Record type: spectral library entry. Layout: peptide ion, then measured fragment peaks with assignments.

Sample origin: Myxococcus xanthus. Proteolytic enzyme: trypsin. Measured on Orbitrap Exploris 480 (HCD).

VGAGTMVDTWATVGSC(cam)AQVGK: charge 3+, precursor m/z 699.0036
254.151 [6]
285.158 [6] [b4]
286.140 [8]
303.205 [13] [y3]
314.134 [6]
341.159 [6]
344.143 [10]
357.184 [6]
442.210 [6]
442.279 [20]
457.231 [7]
474.207 [6]
485.282 [11]
492.749 [7]
499.236 [8] [b6-H2O]
502.297 [7] [y5]
532.240 [7]
555.358 [7]
556.369 [6]
566.966 [15]
587.266 [7]
591.323 [10]
598.287 [6]
600.791 [7]
616.314 [9] [b7]
623.669 [13]
654.433 [12]
662.326 [16] [y6]
675.366 [6]
690.368 [8]
690.874 [9]
693.360 [7]
693.686 [7]
694.006 [6]
702.346 [6]
713.355 [10]
736.891 [14]
745.403 [9]
749.359 [17] [y7]
782.488 [20]
784.394 [15]
801.418 [6]
806.382 [100] [y8]
814.381 [13] [b9-H2O]
828.471 [21]
832.396 [8] [b9]
849.949 [18]
858.492 [8]
878.430 [8]
886.468 [16]
895.578 [9]
905.452 [19] [y9]
914.439 [8]
941.490 [9]
942.482 [23]
960.472 [8]
999.575 [11]
1006.505 [14] [y10]
1007.521 [9]
1046.524 [9]
1056.553 [14]
1077.536 [10] [y11]
1089.515 [7] [b11]
1172.539 [16] [b12-H2O]
Reliability: 99%

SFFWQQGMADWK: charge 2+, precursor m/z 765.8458
302.677 [16]
306.160 [31]
315.143 [16]
333.192 [68] [y2]
334.153 [33]
337.187 [21]
339.204 [16]
341.183 [16]
363.201 [25]
369.176 [27]
382.174 [55] [b3]
434.240 [35]
438.234 [17]
497.271 [26]
517.277 [29]
519.254 [35] [y4]
535.288 [26]
537.270 [16]
604.339 [25]
643.321 [61]
675.382 [33]
707.317 [80] [y6]
742.390 [28]
755.404 [21]
756.407 [27]
774.417 [20]
776.419 [28]
791.375 [43]
817.344 [25]
818.342 [60] [y7-NH3]
835.375 [45] [y7]
845.453 [18]
846.926 [23]
876.462 [16]
881.463 [64]
881.794 [76]
882.134 [39]
905.143 [17]
905.467 [16]
905.794 [16]
910.977 [16]
937.488 [33]
937.818 [61]
938.158 [54]
945.428 [16] [y8-H2O]
946.409 [81] [y8-NH3]
961.516 [26]
961.838 [28]
963.433 [73] [y8]
986.501 [36]
1017.540 [29]
1017.874 [20]
1055.006 [17]
1073.557 [100]
1138.105 [23]
1149.524 [77]
1174.594 [43]
1251.521 [33]
1273.665 [24]
1296.579 [40] [y10]
1321.701 [23]
1322.199 [46]
1401.715 [16]
1405.746 [22]
Reliability: 99%

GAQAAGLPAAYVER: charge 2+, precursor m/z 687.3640
257.125 [17] [b3]
268.164 [3] [GLP internal]
271.139 [6] [AQA internal]
283.140 [5]
284.162 [7]
300.164 [3] [a4]
304.162 [3] [y2]
311.134 [7] [b4-NH3]
325.188 [3]
327.169 [3]
328.161 [13] [b4]
354.176 [5]
396.225 [3]
399.196 [5] [b5]
403.216 [3] [y7^2]
432.207 [4]
441.246 [4]
456.217 [4] [b6]
458.274 [3]
481.240 [5]
483.253 [3]
484.260 [10]
501.284 [5]
524.277 [3]
541.306 [3] [a7]
551.295 [6] [b7-H2O]
552.285 [3] [b7-NH3]
560.283 [7]
566.284 [4] [y4]
569.306 [7] [b7]
571.322 [16]
572.323 [100]
614.326 [5] [y12-H2O^2]
637.328 [3] [y5]
641.330 [5]
659.342 [4]
669.326 [9]
670.321 [15]
677.840 [5]
678.849 [5] [prec-NH3^2]
681.022 [3]
788.396 [3] [y7-NH3]
805.420 [81] [y7]
813.938 [7]
814.427 [4]
829.424 [6]
845.445 [3]
874.417 [7]
874.900 [5]
878.956 [4]
906.489 [3]
918.502 [9] [y8]
923.933 [7]
927.999 [3]
933.487 [3]
935.490 [3]
941.490 [7]
943.528 [3]
944.504 [3]
974.473 [3]
975.526 [45] [y9]
977.512 [5]
1046.561 [30] [y10]
1117.597 [18] [y11]
Reliability: 99%